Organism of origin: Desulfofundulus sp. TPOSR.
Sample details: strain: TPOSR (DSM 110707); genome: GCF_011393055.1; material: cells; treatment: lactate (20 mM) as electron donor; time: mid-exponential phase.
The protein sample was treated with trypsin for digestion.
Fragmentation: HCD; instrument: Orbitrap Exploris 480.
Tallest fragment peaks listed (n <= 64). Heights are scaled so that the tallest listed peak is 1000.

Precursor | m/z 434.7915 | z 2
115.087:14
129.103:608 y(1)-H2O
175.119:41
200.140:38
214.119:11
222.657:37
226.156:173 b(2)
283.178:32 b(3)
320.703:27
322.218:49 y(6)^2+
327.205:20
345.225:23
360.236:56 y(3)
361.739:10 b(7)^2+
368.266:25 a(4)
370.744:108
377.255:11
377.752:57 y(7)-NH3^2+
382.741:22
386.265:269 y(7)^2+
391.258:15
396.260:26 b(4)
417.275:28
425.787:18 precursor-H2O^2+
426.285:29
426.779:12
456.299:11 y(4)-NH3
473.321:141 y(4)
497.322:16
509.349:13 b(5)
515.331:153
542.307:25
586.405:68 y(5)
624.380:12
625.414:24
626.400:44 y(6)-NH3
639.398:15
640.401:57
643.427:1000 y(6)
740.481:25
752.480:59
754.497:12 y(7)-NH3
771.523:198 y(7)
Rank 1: PKGILGRK
ID confidence: firm, 99%
Theoretical neutral mass: 867.5654 Da
Precursor error: +3.5 ppm
Matched intensity: 77%
Observed mass: 867.568 Da